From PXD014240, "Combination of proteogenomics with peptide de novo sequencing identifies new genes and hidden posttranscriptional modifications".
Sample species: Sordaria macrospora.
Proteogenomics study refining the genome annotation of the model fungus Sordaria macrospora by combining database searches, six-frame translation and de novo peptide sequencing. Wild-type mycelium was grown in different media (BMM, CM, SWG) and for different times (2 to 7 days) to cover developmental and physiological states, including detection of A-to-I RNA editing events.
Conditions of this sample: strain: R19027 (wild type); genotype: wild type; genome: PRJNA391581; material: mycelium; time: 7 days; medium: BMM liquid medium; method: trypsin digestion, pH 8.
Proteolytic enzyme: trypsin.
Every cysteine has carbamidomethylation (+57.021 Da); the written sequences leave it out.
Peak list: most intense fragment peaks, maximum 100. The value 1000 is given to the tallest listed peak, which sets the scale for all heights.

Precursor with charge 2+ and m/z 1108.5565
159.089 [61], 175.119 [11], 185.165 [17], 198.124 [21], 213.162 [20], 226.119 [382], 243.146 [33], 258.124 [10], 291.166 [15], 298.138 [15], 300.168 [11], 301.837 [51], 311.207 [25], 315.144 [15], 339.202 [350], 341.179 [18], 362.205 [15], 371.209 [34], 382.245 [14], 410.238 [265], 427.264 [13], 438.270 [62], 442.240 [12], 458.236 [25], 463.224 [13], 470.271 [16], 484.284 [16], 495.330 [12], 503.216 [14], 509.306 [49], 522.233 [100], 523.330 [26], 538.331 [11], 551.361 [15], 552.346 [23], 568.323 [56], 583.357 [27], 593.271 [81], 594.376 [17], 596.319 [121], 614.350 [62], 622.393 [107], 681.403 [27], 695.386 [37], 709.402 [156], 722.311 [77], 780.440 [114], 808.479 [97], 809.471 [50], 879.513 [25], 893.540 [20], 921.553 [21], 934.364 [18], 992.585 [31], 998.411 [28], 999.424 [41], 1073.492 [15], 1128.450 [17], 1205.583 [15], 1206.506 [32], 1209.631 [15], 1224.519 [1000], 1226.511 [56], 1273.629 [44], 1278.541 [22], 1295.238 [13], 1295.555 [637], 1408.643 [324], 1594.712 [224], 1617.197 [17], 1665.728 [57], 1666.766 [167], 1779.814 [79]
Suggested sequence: VLPQLAWLAPEFEEACAGSK (99%)
Formula: C101H154N24O30S | Theoretical neutral mass: 2215.0983 Da | Mass error: +0.0 ppm | Bonds covered: 13 of 19 | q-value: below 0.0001 | Stretches of unproven order: V1-L2, P3-Q4, P10-E11, F12-E13, G18-K20
Matched peaks: y11 1224.519; y12 1295.555; internal PQ 226.119; internal LPQ 339.202; y13 1408.643; internal PQLA 410.238; y14 1594.712; internal PQLAWL 709.402; internal PQLAW 596.319; b6 622.393; y5 522.233; b7 808.479; y6 593.271; y7 722.311; b4 438.270; immonium W 159.089; y15 1665.728; internal LAW 371.209; y11-H2O 1206.506; b9 992.585; y9 998.411; y12-NH3 1278.541; b8 921.553; internal PQ-CO 198.124; b2 213.162; a2 185.165; internal APE 298.138; b5 551.361; y3 291.166; y4 362.205; internal PEFE 503.216; internal WL 300.168; internal AW 258.124